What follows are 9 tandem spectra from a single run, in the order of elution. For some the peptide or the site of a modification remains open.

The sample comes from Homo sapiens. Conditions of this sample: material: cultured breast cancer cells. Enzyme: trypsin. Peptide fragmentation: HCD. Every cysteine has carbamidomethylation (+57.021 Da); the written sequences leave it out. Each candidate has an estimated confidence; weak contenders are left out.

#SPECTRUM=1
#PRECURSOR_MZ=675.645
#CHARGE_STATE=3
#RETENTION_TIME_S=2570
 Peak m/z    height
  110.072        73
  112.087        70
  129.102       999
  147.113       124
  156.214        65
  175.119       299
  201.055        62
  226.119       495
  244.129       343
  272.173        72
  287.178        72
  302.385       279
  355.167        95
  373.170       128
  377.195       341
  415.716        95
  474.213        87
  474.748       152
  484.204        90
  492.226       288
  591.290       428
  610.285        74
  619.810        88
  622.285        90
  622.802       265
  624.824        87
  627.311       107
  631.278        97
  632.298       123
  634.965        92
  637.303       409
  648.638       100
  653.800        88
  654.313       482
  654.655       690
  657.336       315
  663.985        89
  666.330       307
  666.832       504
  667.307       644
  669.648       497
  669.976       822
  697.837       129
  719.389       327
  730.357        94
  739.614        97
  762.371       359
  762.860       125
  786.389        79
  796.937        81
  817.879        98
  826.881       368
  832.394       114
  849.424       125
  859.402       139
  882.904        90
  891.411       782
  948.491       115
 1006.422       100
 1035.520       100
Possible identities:
* DKEEEM(ox)EVATQKVDAMR (prob. 99%)
Annotation: 112.087 [imm(R-NH3)], 175.119 [y1], 226.119 [b2-H2O], 244.129 [b2], 355.167 [b3-H2O], 373.170 [b3], 377.195 [y3], 415.716 [y7-NH3 2+], 474.213 [y4-H2O], 474.748 [y8 2+], 484.204 [b4-H2O], 492.226 [y4], 591.290 [y5], 637.303 [y16 3+], 654.313 [parent-CH4SO 3+], 669.648 [parent-H2O 3+], 669.976 [parent-NH3 3+], 697.837 [y12 2+], 719.389 [y6], 762.371 [y13 2+], 817.879 [y14-H2O 2+], 826.881 [y14 2+], 859.402 [y15-CH4SO 2+], 882.904 [y15-NH3 2+], 891.411 [y15 2+], 948.491 [y8]

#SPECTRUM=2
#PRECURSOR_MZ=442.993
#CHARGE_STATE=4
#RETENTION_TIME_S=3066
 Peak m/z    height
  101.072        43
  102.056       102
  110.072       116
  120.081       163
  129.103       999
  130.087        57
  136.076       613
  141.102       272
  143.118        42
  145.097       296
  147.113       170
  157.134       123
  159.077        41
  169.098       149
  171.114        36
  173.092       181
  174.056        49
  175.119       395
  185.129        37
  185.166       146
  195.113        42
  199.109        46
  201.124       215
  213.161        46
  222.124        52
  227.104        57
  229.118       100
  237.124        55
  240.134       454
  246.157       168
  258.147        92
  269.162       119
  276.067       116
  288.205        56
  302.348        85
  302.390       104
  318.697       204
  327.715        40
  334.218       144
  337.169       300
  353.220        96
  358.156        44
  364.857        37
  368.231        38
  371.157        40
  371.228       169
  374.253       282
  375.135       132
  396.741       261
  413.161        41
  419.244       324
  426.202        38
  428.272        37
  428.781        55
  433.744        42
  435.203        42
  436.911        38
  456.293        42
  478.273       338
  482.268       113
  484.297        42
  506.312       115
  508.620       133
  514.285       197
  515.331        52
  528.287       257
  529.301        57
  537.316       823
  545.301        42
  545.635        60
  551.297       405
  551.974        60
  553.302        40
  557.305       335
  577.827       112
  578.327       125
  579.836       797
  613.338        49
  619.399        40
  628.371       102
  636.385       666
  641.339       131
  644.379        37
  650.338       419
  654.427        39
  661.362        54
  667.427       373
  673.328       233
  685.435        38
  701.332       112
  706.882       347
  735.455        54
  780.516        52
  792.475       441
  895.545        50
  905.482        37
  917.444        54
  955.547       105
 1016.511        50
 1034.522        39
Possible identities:
* VEKIGEGTYGVVYKAR (prob. 99%)
Annotation: 102.056 [imm(E)], 136.076 [imm(Y)], 175.119 [y1], 201.124 [a2], 229.118 [b2], 246.157 [y2], 269.162 [y4 2+], 318.697 [y5 2+], 353.220 [int EKI-H2O], 368.231 [y6 2+], 371.228 [int EKI], 374.253 [y3], 396.741 [y7 2+], 478.273 [y8 2+], 514.285 [y14 3+], 537.316 [y4], 557.305 [y10 2+], 636.385 [y5], 641.339 [y12-H2O 2+], 650.338 [y12 2+], 706.882 [y13 2+], 735.455 [y6], 792.475 [y7], 955.547 [y8], 1016.511 [b10-H2O], 1034.522 [b10]

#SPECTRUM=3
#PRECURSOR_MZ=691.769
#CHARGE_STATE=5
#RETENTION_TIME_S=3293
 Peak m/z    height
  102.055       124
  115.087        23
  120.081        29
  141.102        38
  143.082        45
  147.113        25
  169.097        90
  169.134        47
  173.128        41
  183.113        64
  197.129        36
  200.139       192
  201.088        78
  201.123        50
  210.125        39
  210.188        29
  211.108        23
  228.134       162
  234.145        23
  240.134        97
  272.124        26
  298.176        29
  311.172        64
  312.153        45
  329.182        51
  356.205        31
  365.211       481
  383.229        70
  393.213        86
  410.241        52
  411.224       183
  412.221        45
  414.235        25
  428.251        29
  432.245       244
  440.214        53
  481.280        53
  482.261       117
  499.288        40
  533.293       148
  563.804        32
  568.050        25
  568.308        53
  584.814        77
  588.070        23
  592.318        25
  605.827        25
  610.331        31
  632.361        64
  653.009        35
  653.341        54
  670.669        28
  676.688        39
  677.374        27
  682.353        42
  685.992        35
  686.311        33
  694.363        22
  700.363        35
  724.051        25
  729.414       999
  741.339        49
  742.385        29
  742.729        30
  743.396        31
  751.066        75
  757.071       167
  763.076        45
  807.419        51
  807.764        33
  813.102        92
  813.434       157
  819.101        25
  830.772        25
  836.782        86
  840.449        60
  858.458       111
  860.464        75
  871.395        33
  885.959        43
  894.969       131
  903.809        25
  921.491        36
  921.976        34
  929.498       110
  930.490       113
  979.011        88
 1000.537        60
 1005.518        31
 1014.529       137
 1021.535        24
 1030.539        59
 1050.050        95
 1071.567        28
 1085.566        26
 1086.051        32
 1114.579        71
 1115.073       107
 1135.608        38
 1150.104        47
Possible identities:
* QVTVAPASGLPHKEEAGKGSALGTPAAAEPVTPTSK (prob. 90%)
Annotation: 102.055 [imm(E)], 115.087 [int AA-CO], 141.102 [int AP-CO], 143.082 [int AA], 147.113 [y1], 169.097 [int AP], 169.134 [int PV-CO], 173.128 [int VT-CO], 183.113 [int VT-H2O], 197.129 [int PV], 200.139 [a2], 201.088 [int EA], 201.123 [int VT], 210.125 [b2-H2O], 211.108 [b2-NH3], 228.134 [b2], 234.145 [y2], 240.134 [int APA], 272.124 [int AAE], 298.176 [int PVT], 311.172 [b3-H2O], 312.153 [b3-NH3], 329.182 [b3], 356.205 [y7-H2O 2+], 365.211 [y7 2+], 410.241 [b4-H2O], 411.224 [b4-NH3], 414.235 [y4-H2O], 428.251 [b4], 432.245 [y4], 440.214 [int PAAAE], 481.280 [b5-H2O], 482.261 [b5-NH3], 499.288 [b5], 533.293 [y5], 584.814 [y12 2+], 632.361 [y6], 729.414 [y7], 763.076 [b24 3+], 819.101 [b26 3+], 840.449 [y8-H2O], 858.458 [y8], 929.498 [y9], 1000.537 [y10], 1071.567 [y11]

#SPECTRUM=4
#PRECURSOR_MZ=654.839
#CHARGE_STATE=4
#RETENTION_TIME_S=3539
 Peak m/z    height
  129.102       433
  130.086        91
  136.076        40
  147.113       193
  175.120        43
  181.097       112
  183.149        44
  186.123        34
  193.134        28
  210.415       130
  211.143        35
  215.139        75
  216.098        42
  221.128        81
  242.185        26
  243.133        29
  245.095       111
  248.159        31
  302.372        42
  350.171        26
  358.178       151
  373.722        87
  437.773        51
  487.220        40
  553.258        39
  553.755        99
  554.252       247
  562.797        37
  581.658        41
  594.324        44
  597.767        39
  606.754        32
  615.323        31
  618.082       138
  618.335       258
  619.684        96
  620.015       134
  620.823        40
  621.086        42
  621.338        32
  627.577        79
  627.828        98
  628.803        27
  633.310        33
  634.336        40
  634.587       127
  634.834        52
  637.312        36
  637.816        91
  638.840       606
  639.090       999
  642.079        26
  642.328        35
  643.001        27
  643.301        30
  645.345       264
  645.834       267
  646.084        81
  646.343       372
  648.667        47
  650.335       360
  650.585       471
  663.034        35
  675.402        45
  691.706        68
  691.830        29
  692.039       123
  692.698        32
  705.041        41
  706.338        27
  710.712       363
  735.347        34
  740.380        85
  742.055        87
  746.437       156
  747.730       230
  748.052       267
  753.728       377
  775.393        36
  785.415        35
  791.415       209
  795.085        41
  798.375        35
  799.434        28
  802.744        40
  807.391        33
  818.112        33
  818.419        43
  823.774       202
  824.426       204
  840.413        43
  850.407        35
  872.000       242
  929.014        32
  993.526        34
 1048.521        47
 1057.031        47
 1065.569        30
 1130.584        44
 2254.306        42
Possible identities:
* M(ox)PIEGSENPERPFLEKADKTALK (prob. 99%)
Annotation: 129.102 [y1-H2O], 130.086 [y1-NH3], 147.113 [y1], 181.097 [b2-CH4SO], 242.185 [y2-H2O], 245.095 [b2], 358.178 [b3], 373.722 [y7 2+], 437.773 [y8 2+], 487.220 [b4], 581.658 [y15 3+], 618.082 [y22 4+], 618.335 [y22 4+ M+1], 619.684 [y16 3+], 620.015 [y16 3+ M+1], 638.840 [parent-CH4SO 4+], 639.090 [parent-CH4SO 4+ M+1], 650.335 [parent-H2O 4+], 650.585 [parent-NH3 4+], 675.402 [y6], 691.706 [y18 3+], 692.039 [y18 3+ M+1], 710.712 [y19 3+], 746.437 [y7], 753.728 [y20 3+], 791.415 [y21 3+], 798.375 [b14-H2O 2+], 807.391 [b14 2+], 823.774 [y22 3+], 872.000 [y15 2+], 929.014 [y16 2+], 993.526 [y17 2+], 1057.031 [y19-NH3 2+], 1065.569 [y19 2+]

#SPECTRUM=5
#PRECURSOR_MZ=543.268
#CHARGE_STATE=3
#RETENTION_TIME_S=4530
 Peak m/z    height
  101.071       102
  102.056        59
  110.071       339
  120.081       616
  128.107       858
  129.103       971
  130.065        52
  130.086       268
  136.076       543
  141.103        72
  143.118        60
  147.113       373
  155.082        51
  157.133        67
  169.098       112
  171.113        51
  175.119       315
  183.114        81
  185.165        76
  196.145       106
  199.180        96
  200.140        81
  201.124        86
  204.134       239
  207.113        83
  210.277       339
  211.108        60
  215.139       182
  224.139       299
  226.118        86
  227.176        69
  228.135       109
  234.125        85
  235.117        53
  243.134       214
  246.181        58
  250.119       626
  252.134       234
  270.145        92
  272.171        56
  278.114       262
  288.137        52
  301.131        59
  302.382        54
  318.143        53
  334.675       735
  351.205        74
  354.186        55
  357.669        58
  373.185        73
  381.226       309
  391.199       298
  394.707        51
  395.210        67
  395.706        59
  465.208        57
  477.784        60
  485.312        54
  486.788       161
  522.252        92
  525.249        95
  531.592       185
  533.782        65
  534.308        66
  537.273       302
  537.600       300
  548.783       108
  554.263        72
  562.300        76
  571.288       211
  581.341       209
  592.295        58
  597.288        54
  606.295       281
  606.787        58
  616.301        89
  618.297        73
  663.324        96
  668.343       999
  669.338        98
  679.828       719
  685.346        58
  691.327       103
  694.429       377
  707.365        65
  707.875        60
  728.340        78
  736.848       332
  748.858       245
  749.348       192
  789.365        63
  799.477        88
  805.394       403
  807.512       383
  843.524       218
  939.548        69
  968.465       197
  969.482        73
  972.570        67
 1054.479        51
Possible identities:
* (ac)-INFDKYHPGYFGK (prob. 99%)
Annotation: 110.071 [imm(H)], 120.081 [imm(F)], 128.107 [a1], 129.103 [y1-H2O], 130.086 [y1-NH3], 136.076 [imm(Y)], 147.113 [y1], 155.082 [int PG], 204.134 [y2], 235.117 [int HP], 252.134 [b2-H2O], 270.145 [b2], 301.131 [int YH], 318.143 [int PGY], 334.675 [y6 2+], 351.205 [y3], 391.199 [int FDK], 537.273 [parent-H2O 3+], 537.600 [parent-NH3 3+], 548.783 [y9 2+], 554.263 [y5-NH3], 571.288 [y5], 597.288 [y10-H2O 2+], 606.295 [y10 2+], 668.343 [y6], 679.828 [y11 2+], 728.340 [y12-NH3 2+], 736.848 [y12 2+], 805.394 [y7], 968.465 [y8]

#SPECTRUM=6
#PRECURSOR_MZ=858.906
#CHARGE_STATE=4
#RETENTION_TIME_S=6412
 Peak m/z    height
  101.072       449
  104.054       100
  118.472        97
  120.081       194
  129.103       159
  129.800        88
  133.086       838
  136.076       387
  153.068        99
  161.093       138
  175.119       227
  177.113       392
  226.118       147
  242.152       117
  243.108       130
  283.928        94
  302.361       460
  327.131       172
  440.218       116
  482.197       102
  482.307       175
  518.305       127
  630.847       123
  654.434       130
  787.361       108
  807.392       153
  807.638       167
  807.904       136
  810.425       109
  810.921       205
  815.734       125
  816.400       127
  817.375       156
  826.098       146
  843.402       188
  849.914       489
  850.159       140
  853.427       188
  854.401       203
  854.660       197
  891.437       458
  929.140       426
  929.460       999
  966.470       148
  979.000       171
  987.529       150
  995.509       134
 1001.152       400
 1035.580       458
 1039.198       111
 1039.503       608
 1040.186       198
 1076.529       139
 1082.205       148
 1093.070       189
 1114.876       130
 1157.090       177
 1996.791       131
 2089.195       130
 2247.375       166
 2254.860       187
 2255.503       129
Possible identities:
* TSQN(deam)SELNNMQDLVEDYKKKYEDEINKR (prob. 25%)
* TSQNSELN(deam)NMQDLVEDYKKKYEDEINKR (prob. 25%)
* TSQNSELNN(deam)MQDLVEDYKKKYEDEINKR (prob. 15%)
* TSQ(deam)NSELNNMQDLVEDYKKKYEDEINKR (prob. 15%)
The doubt is over which residue is modified.
Annotation, taking the likeliest candidate: 101.072 [imm(Q)], 104.054 [imm(M)], 136.076 [imm(Y)], 161.093 [a2], 175.119 [y1], 853.427 [y20 3+], 854.401 [parent-H2O 4+], 854.660 [parent-NH3 4+], 891.437 [y21 3+], 929.140 [y22 3+], 929.460 [y14 2+], 979.000 [y15 2+], 1001.152 [y24 3+], 1039.503 [y25 3+], 1082.205 [y26 3+], 1093.070 [y17 2+], 1157.090 [y18 2+]

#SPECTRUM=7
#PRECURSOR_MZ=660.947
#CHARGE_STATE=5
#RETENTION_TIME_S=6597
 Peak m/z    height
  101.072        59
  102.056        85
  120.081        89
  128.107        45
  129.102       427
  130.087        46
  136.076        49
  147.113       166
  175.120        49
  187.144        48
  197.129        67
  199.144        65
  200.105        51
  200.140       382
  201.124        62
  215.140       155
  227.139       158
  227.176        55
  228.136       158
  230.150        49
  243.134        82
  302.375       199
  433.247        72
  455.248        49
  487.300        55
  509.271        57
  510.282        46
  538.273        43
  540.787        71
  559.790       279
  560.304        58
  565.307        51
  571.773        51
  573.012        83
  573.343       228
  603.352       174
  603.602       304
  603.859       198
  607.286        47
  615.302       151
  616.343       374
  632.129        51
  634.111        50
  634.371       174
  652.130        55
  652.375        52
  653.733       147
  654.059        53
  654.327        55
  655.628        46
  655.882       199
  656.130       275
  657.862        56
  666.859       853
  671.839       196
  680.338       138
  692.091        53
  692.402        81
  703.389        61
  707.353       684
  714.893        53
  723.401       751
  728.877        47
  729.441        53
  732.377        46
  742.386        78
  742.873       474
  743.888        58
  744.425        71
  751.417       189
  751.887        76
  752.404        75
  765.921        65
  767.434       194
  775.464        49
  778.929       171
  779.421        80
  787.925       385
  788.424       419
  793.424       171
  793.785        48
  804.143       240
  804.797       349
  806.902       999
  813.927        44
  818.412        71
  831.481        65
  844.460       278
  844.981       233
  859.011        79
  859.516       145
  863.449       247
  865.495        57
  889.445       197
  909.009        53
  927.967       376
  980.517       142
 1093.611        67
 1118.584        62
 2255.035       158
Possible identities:
* KQELQDERDSLAAQLEITLTKADSEQLAR selected as M+1 (prob. 90%)
Annotation: 101.072 [imm(Q)], 102.056 [imm(E)], 175.120 [y1], 187.144 [int IT-CO], 197.129 [int IT-H2O], 200.105 [int AQ], 200.140 [int KA], 201.124 [int SL], 215.140 [int IT], 230.150 [int TK], 243.134 [int EL], 487.300 [y4], 509.271 [y9 2+], 538.273 [b14 3+], 559.790 [y10 2+], 571.773 [b9 2+], 615.302 [b10 2+], 616.343 [y5], 657.862 [y12-H2O 2+], 666.859 [y12 2+], 671.839 [b11 2+], 707.353 [b12 2+], 714.893 [y13-NH3 2+], 723.401 [y13 2+], 742.386 [b6], 742.873 [b13 2+], 778.929 [y14-H2O 2+], 779.421 [y14-NH3 2+], 787.925 [y14 2+], 788.424 [y14 2+ M+1], 806.902 [b14 2+], 818.412 [y7], 844.460 [y15 2+], 863.449 [b15 2+], 889.445 [y8], 927.967 [b16 2+], 1118.584 [y10]

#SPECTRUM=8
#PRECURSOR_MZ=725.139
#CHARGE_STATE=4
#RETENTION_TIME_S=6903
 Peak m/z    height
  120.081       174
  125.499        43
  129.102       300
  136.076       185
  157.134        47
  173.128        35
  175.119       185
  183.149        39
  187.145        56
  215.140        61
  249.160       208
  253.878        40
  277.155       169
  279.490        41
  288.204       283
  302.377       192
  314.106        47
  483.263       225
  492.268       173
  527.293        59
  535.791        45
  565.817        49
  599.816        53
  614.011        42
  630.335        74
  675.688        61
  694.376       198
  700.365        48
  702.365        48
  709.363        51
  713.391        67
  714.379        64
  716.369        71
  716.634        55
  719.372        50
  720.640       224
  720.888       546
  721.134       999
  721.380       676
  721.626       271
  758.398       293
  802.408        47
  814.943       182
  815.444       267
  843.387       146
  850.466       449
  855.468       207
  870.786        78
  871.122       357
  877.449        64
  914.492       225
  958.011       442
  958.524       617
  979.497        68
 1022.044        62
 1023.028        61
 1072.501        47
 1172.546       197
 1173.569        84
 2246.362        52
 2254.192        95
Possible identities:
* RLQEAEKQSQALQQELAMLREELR (prob. 99%)
Annotation: 175.119 [y1], 288.204 [y2], 483.263 [b8-H2O 2+], 492.268 [b8 2+], 527.293 [b4], 535.791 [b9 2+], 565.817 [y9 2+], 599.816 [b10 2+], 630.335 [y10 2+], 694.376 [y11 2+], 709.363 [b6-H2O], 720.640 [parent-H2O 4+], 720.888 [parent-NH3 4+], 721.134 [parent-NH3 4+ M+1], 721.380 [parent-NH3 4+ M+2], 721.626 [parent-NH3 4+ M+3], 758.398 [y12 2+], 814.943 [y13 2+], 815.444 [y13 2+ M+1], 850.466 [y14 2+], 855.468 [b7], 870.786 [b22 3+], 914.492 [y15 2+], 958.011 [y16 2+], 1022.044 [y17 2+]

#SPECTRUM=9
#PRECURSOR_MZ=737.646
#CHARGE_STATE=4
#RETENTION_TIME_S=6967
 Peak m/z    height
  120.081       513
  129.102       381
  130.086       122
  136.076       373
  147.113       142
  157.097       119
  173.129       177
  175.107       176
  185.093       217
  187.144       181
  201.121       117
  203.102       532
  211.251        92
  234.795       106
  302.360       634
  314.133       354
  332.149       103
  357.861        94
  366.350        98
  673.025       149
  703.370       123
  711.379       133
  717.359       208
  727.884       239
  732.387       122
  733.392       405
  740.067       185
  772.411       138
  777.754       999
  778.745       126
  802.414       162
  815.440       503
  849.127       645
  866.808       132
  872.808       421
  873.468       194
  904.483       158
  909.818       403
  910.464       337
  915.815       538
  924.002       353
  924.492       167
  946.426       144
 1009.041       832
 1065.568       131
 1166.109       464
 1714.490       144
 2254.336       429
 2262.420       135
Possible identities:
* TTEATLNSLGISEELKEKLRDVMVDR (prob. 90%)
Annotation: 173.129 [int SL-CO], 175.107 [a2], 185.093 [b2-H2O], 201.121 [int SL], 203.102 [b2], 314.133 [b3-H2O], 332.149 [b3], 673.025 [y17 3+], 733.392 [parent-NH3 4+], 777.754 [y20 3+], 815.440 [y21 3+], 849.127 [y22 3+], 872.808 [y23 3+], 915.815 [y24 3+], 924.002 [y15 2+], 1009.041 [y17 2+], 1065.568 [y18 2+], 1166.109 [y20 2+]